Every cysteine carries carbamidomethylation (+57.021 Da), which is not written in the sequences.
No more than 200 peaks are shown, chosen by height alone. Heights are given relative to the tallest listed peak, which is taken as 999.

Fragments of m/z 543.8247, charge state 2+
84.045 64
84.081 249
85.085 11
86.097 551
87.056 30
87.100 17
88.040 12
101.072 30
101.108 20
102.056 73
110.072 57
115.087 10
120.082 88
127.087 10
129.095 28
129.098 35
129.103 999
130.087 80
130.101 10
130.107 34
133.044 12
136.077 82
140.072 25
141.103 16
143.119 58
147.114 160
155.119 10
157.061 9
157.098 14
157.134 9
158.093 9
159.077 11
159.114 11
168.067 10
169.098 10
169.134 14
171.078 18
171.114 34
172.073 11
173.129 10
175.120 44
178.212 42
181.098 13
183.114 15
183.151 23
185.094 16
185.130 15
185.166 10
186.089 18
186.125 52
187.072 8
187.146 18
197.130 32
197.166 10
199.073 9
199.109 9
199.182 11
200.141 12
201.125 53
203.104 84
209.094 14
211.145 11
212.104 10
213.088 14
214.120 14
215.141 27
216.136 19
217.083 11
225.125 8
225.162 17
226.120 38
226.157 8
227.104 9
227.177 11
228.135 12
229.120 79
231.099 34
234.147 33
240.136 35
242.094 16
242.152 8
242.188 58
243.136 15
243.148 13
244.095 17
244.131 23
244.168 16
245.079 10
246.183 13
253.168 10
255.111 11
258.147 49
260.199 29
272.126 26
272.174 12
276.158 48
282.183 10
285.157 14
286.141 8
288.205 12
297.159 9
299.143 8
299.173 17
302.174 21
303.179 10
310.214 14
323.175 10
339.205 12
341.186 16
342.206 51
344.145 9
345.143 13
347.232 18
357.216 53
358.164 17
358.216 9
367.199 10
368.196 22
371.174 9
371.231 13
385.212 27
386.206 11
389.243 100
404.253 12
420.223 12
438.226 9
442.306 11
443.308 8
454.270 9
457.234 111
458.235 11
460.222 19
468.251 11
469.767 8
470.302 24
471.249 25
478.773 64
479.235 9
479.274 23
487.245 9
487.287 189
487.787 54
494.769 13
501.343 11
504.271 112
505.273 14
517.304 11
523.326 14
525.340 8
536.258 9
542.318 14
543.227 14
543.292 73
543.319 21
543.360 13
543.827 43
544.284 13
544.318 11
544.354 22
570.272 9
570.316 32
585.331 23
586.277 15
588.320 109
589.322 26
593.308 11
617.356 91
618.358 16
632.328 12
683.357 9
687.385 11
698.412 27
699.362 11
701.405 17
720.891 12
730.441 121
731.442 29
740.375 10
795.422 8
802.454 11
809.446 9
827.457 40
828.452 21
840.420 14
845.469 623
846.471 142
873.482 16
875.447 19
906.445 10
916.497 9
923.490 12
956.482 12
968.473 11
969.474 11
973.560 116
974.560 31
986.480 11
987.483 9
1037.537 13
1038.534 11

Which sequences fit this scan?
LKN(deam)LLN(deam)ELK (confident)

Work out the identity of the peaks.
* 84.05 = imm E-H2O
* 84.08 = imm K-NH3
* 85.09 = imm K-NH3 iso1
* 86.10 = imm L/I
* 87.10 = imm L/I iso1
* 101.11 = imm K
* 102.06 = imm E
* 129.10 = y1-H2O
* 130.09 = y1-NH3
* 130.11 = y1-H2O iso1
* 147.11 = y1
* 199.18 = int LL-CO
* 201.13 = int N(deam)L-CO
* 215.14 = int EL-CO
* 216.14 = int KN(deam)-CO
* 217.08 = int N(deam)E-CO
* 225.13 = int EL-H2O
* 225.16 = b2-NH3
* 227.18 = int LL
* 229.12 = int N(deam)L
* 242.19 = b2
* 243.14 = int EL
* 244.13 = int KN(deam)
* 245.08 = int N(deam)E
* 260.20 = y2
* 339.21 = b3-H2O
* 342.21 = int N(deam)LL
* 357.22 = b3
* 358.16 = int LN(deam)E
* 358.22 = b3 iso1
* 371.23 = y3-H2O
* 389.24 = y3
* 442.31 = a4
* 457.23 = int N(deam)LLN(deam)
* 458.24 = int N(deam)LLN(deam) iso1
* 470.30 = b4
* 471.25 = int LLN(deam)E
* 478.77 = y8-NH3++
* 479.27 = y8-NH3++ iso1
* 487.25 = y4-NH3
* 487.29 = y8++
* 487.79 = y8++ iso1
* 504.27 = y4
* 505.27 = y4 iso1
* 543.83 = prec++
* 617.36 = y5
* 618.36 = y5 iso1
* 698.41 = b6
* 730.44 = y6
* 731.44 = y6 iso1
* 809.45 = b7-H2O
* 827.46 = b7
* 828.45 = b7 iso1
* 845.47 = y7
* 846.47 = y7 iso1
* 973.56 = y8
* 974.56 = y8 iso1

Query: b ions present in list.
b2, b3, b4, b6 and b7.

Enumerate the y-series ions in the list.
y1, y2, y3, y4, y5, y6, y7 and y8.